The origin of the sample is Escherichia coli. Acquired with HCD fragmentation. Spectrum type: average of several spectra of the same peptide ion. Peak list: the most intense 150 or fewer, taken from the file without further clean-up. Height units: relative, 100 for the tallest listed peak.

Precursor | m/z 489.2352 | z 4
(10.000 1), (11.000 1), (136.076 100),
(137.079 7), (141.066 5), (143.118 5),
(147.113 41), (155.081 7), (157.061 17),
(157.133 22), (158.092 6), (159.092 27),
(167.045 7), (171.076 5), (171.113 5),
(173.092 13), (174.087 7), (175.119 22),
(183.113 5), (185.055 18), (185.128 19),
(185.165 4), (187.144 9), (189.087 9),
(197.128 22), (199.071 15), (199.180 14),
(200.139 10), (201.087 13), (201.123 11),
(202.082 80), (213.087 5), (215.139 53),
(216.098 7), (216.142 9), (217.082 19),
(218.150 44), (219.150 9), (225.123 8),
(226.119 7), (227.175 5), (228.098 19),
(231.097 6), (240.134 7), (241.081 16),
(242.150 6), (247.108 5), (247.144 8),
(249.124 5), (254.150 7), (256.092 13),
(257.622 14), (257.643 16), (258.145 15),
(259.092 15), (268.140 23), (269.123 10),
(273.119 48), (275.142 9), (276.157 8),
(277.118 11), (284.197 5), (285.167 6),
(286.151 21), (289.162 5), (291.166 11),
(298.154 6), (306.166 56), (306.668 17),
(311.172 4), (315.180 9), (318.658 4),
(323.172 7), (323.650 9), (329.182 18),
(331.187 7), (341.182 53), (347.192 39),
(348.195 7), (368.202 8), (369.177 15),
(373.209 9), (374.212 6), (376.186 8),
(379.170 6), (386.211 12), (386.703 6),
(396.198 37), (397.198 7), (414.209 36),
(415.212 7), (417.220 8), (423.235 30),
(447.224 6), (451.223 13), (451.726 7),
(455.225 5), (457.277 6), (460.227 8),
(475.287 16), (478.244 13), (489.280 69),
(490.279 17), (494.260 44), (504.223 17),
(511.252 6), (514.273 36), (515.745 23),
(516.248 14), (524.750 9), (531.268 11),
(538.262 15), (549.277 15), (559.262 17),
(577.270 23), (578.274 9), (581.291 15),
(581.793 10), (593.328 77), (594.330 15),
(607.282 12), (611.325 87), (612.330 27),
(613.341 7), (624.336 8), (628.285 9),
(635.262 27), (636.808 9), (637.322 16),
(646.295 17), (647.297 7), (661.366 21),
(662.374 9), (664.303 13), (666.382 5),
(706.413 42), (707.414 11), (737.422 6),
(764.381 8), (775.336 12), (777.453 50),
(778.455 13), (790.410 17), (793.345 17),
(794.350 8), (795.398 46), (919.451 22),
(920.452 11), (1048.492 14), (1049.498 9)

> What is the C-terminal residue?
K = lysine.

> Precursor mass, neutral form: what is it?
It is 1952.912 Da, since (m/z − 1.00728) × 4 gives that value.

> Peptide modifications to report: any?
No reportable modification.

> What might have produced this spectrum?
ERQYSELEEEWKAEK
P(correct): 99%

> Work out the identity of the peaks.
immonium Y 136.076
y1 147.113
y3 347.192
b3-H2O 396.198
b3 414.209
immonium W 159.092
b2-H2O 268.140
b4 577.270
y8-H2O^2 515.745
y7 919.451
y5 661.366
b2 286.151
y3-H2O 329.182
b6 793.345
b5-H2O 646.295
y6 790.410
b4-H2O 559.262
y4 475.287
y9^2 581.291
a4 549.277
y2-H2O 258.145
y8 1048.492
y8-H2O^2 isotope 516.248
y7-H2O^2 451.223
b5 664.303
a3 386.211
b6-H2O 775.336
y7 isotope 920.452
b2-NH3 269.123
y9^2 isotope 581.793
y8^2 524.750
y5 isotope 662.374
y10-H2O^2 636.808
y8 isotope 1049.498
b4 isotope 578.274
b5-H2O^2 323.650
b6 isotope 794.350
y2 276.157
y7^2 460.227
b3-H2O isotope 397.198
immonium Y isotope 137.079
b3 isotope 415.212
y5^2 331.187
y3 isotope 348.195
y7-H2O^2 isotope 451.726
b5-H2O isotope 647.297
y4-H2O 457.277
y6-H2O^2 386.703